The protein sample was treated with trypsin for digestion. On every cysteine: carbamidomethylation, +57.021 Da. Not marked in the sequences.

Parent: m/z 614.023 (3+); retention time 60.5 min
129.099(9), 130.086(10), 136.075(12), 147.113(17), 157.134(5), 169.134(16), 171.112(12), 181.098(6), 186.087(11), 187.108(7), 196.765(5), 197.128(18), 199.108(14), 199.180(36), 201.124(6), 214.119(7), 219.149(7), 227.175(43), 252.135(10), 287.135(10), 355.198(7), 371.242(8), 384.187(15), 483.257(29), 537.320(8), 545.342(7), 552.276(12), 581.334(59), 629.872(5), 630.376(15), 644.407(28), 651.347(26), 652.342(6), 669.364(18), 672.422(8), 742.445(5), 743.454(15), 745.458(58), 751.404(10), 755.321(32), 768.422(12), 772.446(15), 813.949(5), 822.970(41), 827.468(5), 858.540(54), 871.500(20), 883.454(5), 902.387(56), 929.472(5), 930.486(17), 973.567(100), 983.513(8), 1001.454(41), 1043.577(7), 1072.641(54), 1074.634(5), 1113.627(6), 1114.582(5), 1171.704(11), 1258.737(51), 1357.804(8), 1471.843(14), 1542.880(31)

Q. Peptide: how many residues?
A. The peptide is 17 residues long.

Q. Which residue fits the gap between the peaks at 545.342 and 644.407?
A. Between the peaks lies a gap of 99.065, matching valine (V), for which the residue mass is 99.068.

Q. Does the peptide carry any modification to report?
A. No, none to report.

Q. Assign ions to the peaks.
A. 973.567 (y8), 745.458 (y6), 858.540 (y7), 1072.641 (y9), 1258.737 (y11), 1542.880 (y14), 483.257 (b5), 644.407 (y5), 651.347 (b7-H2O), 669.364 (b7), 197.128 (b2), 147.113 (y1), 169.134 (a2), 384.187 (int. PTAN), 199.108 (int. PT), 1471.843 (y13), 171.112 (int. PT-CO), 768.422 (b8), 186.087 (int. AN), 1171.704 (y10), 751.404 (b8-NH3), 130.086 (y1-NH3), 287.135 (int. TAN), 1357.804 (y12), 214.119 (int. NV), 545.342 (y4), 187.108 (int. VS), 201.124 (int. TV), 181.098 (int. PT-H2O), 813.949 (y15-NH3^2), 629.872 (y11^2)

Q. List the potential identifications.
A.
1. VPTANVSVVDLTVRIEK, probability 0.99